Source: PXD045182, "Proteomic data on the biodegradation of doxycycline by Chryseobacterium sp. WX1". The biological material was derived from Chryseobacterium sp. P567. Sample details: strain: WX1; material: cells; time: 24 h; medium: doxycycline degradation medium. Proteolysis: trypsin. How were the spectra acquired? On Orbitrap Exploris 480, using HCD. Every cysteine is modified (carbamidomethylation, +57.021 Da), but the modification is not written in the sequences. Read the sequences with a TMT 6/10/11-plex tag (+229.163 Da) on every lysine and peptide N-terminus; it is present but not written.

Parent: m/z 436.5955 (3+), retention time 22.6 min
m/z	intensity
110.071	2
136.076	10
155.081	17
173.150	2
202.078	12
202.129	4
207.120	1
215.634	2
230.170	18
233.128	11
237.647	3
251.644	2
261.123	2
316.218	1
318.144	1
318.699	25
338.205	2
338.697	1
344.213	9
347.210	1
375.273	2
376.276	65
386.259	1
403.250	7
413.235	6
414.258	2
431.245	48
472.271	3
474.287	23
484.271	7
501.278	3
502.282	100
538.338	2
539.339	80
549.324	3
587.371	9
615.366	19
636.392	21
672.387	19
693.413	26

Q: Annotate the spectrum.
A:
| m/z | ion |
|---|---|
| 376.276 | y1 |
| 539.339 | y2 |
| 636.392 | y3 |
| 318.699 | y3(2+) |
| 693.413 | y4 |
| 347.210 | y4(2+) |
| 344.213 | b1 |
| 431.245 | b2 |
| 502.282 | b3 |
| 615.366 | b4 |
| 672.387 | b5 |
| 338.697 | y4-NH3(2+) |
| 413.235 | b2-H2O |
| 484.271 | b3-H2O |
| 316.218 | a1 |
| 403.250 | a2 |
| 474.287 | a3 |
| 587.371 | a4 |
| 155.081 | internal GP |
| 233.128 | internal PY-CO |
| 261.123 | internal PY |
| 318.144 | internal GPY |
| 136.076 | immonium Y |
| 230.170 | whole tag |

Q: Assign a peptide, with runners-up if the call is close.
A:
1. NSAIGPYK [99%]

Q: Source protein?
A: Glutamate dehydrogenase (EG352_15625, A0A1Z3W798, Chryseobacterium indologenes), residues 88 to 95 (not unique: other genes encoding it, 3).

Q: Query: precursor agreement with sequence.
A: The calculated m/z comes out at 436.5956, for an error of -0.3 ppm.